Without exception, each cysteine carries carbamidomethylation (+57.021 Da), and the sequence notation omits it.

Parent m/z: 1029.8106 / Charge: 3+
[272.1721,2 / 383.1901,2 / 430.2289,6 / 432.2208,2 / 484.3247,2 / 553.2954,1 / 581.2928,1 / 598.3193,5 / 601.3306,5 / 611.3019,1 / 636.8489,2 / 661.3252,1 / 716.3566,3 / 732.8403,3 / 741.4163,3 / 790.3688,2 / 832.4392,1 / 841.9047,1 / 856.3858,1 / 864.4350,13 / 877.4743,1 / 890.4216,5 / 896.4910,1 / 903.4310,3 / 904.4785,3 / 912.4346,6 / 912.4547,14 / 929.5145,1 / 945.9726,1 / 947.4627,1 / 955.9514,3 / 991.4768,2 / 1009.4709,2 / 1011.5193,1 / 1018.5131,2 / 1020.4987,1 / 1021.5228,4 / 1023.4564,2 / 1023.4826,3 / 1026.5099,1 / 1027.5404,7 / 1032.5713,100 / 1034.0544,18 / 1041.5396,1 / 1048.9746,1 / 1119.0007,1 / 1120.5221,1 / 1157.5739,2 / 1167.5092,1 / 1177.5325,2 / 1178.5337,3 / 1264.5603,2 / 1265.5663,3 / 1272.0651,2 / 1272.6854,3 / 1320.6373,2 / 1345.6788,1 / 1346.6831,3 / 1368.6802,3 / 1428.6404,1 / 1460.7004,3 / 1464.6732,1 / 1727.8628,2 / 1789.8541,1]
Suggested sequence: IPFKEPSPDEEFYMISGETEDTIAEGR
Confidence: strong, 90%
Mods: none | Error: +1.1 ppm | Bonds covered: 11 of 26 | Observed mass: 3086.410 Da | Residues whose order the peaks leave open: I1-P8, E10-Y13, M14-I15, E20-T22, A24-E25, G26-R27
Peak labels: y4 (432.2208); b5-NH3 (598.3193); b13 2+ (790.3688); y8 (890.4216); b8 (896.4910); b15-H2O 2+ (903.4310); b15 2+ (912.4346); b16 2+ (955.9514); y9 (991.4768); b9 (1011.5193); b18 2+ (1048.9746); y10 (1120.5221); y11 (1177.5325); y12 (1264.5603); y12 iso1 (1265.5663); b22 2+ (1272.0651); b25 2+ (1428.6404)

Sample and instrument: The sample material stems from Arabidopsis thaliana. The sample: extract: IgG bead affinity purification, in-gel tryptic digest. The sample was digested using trypsin. MS/MS acquired on maXis.